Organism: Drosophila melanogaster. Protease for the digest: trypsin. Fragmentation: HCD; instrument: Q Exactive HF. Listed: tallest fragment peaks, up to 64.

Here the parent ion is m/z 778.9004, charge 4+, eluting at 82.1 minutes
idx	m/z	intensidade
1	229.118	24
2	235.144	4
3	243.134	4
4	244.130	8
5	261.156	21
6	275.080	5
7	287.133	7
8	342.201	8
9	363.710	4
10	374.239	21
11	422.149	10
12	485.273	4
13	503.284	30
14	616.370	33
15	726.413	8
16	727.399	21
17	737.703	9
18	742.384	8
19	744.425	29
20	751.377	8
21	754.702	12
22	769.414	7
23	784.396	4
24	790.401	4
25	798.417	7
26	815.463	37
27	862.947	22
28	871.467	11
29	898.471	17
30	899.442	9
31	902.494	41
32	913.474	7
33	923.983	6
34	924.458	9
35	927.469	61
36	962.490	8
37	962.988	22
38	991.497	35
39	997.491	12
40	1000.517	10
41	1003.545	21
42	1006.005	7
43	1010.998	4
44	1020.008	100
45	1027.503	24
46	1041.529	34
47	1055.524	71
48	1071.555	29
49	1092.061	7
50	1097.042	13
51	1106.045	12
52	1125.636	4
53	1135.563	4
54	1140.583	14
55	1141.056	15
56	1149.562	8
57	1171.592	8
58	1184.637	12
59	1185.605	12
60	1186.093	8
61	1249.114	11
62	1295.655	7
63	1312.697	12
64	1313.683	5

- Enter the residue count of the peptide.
  The peptide has 29 residues.

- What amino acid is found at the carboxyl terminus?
  Lysine [K].

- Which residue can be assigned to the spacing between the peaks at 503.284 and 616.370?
  A residue mass of 113.084, that of leucine or isoleucine (L/I), matches the observed gap of 113.086.

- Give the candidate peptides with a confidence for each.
  ADLARELEELGERLEEAGGATSAQIELNK
Confidence: 99%
Next best: none close

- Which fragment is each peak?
  - y2, 261.156
- y3, 374.239
- y4, 503.284
- y5, 616.370
- y6, 744.425
- y7, 815.463
- y8, 902.494
- y9, 1003.545
- b7, 769.414
- b8, 898.471
- b9, 1027.503
- b10, 1140.583
- b14(2+), 798.417
- b15(2+), 862.947
- b16(2+), 927.469
- b17(2+), 962.988
- b18(2+), 991.497
- b19(2+), 1020.008
- b20(2+), 1055.524
- b21(2+), 1106.045
- b21(3+), 737.703
- b22(2+), 1149.562
- b23(3+), 790.401
- b24(2+), 1249.114
- y2-17, 244.130
- y4-18, 485.273
- y6-18, 726.413
- y6-17, 727.399
- y6-18(2+), 363.710
- y12-17, 1171.592
- b19-18(2+), 1010.998
- b21-18(2+), 1097.042
- b22-17(2+), 1141.056
- internal-EL, 243.134
Another precursor seems to contribute: DIIFC[Carbamidomethyl]NFLQIAEFHNNVLK/3 at m/z 779.07, with b2 229.118, b3 342.201, y8 1000.517, y9 1071.555, y10 1184.637, y11 1312.697